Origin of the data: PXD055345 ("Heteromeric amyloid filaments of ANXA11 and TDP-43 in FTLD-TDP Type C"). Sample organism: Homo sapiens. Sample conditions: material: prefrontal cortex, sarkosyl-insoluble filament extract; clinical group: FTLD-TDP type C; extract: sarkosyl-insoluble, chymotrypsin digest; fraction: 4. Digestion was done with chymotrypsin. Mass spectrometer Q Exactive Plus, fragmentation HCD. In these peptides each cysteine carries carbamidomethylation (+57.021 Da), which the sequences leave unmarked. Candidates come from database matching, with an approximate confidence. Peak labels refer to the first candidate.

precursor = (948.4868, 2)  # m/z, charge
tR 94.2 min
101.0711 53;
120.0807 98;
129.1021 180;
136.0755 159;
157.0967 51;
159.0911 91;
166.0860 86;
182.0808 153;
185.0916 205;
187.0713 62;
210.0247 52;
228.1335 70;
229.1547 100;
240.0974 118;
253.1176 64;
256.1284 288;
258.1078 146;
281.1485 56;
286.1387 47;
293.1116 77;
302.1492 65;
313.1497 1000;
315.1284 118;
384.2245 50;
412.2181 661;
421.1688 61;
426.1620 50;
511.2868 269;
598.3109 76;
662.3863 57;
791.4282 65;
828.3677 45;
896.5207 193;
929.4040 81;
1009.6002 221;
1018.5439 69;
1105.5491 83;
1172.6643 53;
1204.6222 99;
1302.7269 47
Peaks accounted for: 182.0808 (y1), 281.1485 (y2), 185.0916 (b2), 256.1284 (b3), 313.1497 (b4), 412.2181 (b5), 511.2868 (b6), 896.5207 (b10), 1009.6002 (b11), 1172.6643 (b12), 157.0967 (a2), 228.1335 (a3), 384.2245 (a5), 187.0713 (internal EG), 240.0974 (internal EQ-H2O), 258.1078 (internal EQ), 286.1387 (internal EGV), 293.1116 (internal YE), 315.1284 (internal QEG), 421.1688 (internal YEQ), 101.0711 (imm Q), 136.0755 (imm Y)
First choice: [Acetyl]-AAAGVVSGKIIYEQEGVY (confidence 99%)
Modifications: acetylation on the N-terminus
Elemental formula: C86H134N20O28
Calculated mass: 1894.9676 Da
Precursor error: -4.5 ppm
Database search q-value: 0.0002
Protein: TBC1 domain family member 15 (TBC1D15, Q8TC07)
Residues: 2-19
Species: Homo sapiens
Neutral mass: 1894.959 Da
Residues the ladder does not order: A1-A2, S7-I10, E13-G16